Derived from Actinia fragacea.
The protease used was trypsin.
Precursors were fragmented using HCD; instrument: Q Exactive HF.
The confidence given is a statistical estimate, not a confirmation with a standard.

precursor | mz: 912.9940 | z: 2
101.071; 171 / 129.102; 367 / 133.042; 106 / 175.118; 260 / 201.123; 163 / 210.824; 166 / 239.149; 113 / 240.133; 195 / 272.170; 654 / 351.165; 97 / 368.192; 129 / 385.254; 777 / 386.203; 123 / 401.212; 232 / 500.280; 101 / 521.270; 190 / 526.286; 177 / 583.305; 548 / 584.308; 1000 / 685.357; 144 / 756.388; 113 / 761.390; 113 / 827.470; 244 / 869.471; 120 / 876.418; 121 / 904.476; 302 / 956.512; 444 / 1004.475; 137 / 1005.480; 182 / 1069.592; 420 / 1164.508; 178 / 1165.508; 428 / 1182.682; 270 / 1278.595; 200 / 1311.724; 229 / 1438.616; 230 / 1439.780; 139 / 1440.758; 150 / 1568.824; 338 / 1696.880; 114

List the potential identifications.
KQEQELLENQSIPLR
Probability: 0.99
Lower-ranked matches: none

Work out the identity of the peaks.
175.12 (y1), 385.25 (y3), 827.47 (y7), 956.51 (y8), 1069.59 (y9), 1182.68 (y10), 1311.72 (y11), 1439.78 (y12), 1568.82 (y13), 1696.88 (y14), 386.20 (b3), 756.39 (b6), 869.47 (b7), 239.15 (b2-H2O), 240.13 (b2-NH3), 368.19 (b3-H2O), 904.48 (p-NH3(2+)), 201.12 (internal SI), 101.07 (immonium Q)

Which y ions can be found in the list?
y1, y3, y7, y8, y9, y10, y11, y12, y13 and y14.